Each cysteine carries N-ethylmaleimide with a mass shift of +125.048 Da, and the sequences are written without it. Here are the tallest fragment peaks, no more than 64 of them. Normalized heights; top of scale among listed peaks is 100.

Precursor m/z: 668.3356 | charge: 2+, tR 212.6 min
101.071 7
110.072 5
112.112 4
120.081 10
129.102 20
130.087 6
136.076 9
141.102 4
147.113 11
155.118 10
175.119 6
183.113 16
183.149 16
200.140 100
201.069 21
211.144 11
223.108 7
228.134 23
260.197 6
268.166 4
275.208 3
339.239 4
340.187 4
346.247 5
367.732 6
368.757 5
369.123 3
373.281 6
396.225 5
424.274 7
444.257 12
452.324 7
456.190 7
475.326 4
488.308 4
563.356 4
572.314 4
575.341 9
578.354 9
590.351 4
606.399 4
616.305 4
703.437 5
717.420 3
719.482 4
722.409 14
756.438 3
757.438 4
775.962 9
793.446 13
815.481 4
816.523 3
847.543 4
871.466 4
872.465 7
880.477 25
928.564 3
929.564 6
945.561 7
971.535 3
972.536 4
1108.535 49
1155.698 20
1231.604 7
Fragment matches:
147.113 y1 +K
260.197 y2 +L
373.281 y3 +L
488.308 y4 +D
575.341 y5 +S
722.409 y6 +F
793.446 y7 +A
880.477 y8 +S
1108.535 y9 +C
228.134 b2 +NL
456.190 b3 +C
129.102 y1-H2O
130.087 y1-NH3
200.140 a2
120.081 immonium F
Best match: NLCSAFSDLLK 0.99
PTMs: only the fixed ones
Theoretical neutral mass: 1334.6540 Da
Intensity explained: 49%
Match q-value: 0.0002
Protein's organism: Drosophila melanogaster

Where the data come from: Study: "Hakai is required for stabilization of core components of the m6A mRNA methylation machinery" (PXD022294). The sample originates from Drosophila melanogaster. Sample conditions: strain: S2R+; material: cells; genotype: control knockdown (lacZ dsRNA). The protein sample was treated with trypsin for digestion. These are HCD spectra acquired on Q Exactive Plus.